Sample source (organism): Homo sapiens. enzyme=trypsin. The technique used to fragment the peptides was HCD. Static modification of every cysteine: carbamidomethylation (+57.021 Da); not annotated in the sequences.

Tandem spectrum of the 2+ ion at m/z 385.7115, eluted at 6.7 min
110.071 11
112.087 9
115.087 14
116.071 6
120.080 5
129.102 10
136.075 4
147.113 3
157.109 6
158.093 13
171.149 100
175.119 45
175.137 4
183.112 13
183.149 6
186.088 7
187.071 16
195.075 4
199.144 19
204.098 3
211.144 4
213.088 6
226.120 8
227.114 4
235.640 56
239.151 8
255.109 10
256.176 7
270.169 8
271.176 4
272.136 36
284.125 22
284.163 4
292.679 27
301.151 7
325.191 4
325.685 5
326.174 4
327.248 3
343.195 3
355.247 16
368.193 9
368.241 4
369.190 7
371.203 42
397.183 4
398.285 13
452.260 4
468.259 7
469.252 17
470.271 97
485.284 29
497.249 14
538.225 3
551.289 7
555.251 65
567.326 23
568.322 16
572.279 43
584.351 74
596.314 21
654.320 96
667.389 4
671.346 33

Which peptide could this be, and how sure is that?
1. VVRDPQG 0.90

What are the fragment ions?
112.087 imm(R-17), 171.149 a2, 186.088 y2-18, 187.071 y2-17, 199.144 b2, 204.098 y2, 213.088 internal DP, 226.120 internal PQ, 235.640 b4(2+), 256.176 internal VR, 272.136 internal RD, 284.125 y3-17, 284.163 b5(2+), 301.151 y3, 327.248 a3, 355.247 b3, 369.190 internal RDP, 371.203 internal VRD, 452.260 b4-18, 468.259 internal VRDP, 470.271 b4, 497.249 internal RDPQ, 555.251 y5-17, 567.326 b5, 572.279 y5, 654.320 y6-17, 671.346 y6

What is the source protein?
Lysozyme C (LYZ, P61626), residues 117 to 123; the same sequence is also encoded elsewhere (other genes: 1).

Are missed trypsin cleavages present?
1 found, after R3.